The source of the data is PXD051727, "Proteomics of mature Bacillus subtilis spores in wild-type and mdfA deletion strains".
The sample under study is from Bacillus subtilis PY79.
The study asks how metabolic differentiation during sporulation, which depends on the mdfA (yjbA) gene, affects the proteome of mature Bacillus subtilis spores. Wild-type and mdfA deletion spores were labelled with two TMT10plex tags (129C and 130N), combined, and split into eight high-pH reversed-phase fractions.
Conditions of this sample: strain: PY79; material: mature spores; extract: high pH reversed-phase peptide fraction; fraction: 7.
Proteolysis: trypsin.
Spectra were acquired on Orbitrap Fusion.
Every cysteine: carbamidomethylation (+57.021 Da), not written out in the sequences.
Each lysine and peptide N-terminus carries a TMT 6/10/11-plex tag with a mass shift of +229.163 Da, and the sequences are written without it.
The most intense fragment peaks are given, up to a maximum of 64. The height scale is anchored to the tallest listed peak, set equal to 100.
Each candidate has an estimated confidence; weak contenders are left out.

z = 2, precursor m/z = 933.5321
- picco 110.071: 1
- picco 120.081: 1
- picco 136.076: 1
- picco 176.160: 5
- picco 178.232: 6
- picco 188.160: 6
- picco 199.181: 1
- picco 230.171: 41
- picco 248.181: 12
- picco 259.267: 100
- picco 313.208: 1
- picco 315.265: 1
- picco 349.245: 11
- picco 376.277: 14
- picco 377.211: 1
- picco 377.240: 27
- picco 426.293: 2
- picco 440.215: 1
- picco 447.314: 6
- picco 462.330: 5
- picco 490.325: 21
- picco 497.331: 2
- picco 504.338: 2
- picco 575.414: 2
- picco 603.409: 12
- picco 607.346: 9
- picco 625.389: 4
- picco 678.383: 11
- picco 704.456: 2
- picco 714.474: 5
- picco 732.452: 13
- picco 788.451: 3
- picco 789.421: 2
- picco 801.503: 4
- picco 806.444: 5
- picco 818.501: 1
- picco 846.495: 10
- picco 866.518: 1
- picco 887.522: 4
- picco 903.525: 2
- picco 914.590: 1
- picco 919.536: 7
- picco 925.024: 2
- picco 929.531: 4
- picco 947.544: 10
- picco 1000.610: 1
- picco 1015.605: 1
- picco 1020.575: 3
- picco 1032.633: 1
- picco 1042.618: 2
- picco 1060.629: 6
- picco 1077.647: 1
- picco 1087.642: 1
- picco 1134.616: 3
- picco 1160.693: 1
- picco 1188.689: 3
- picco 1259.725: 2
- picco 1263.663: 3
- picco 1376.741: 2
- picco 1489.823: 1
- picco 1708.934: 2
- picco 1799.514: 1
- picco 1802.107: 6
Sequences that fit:
* FILENTLQACAK	near certain, 99%
Mods: only the fixed ones
Chemical formula: C78[13C]8H142N18[15N]2O23S
Theoretical neutral mass: 1865.0487 Da
Precursor mass error: +0.5 ppm
Bond coverage: 11 of 11
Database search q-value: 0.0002
Source protein: RsbT co-antagonist protein RsbRB (rsbRB, O34860)
Position in protein: 191-202
Stretches of unproven order: none
Annotated peaks:
imm F: 120.081
cleaved tag: 230.171
a1: 349.245
y1: 376.277
b1: 377.240
y2: 447.314
a2: 462.330
b2: 490.325
a3: 575.414
b3: 603.409
y3: 607.346
y4: 678.383
a4: 704.456
b4: 732.452
y5-NH3: 789.421
y5: 806.444
a5: 818.501
b5: 846.495
precursor-NH3^2: 925.024
b6-H2O: 929.531
b6: 947.544
y7: 1020.575
a7: 1032.633
b7-H2O: 1042.618
b7: 1060.629
y8: 1134.616
a8: 1160.693
b8: 1188.689
b9: 1259.725
y9: 1263.663
y10: 1376.741
y11: 1489.823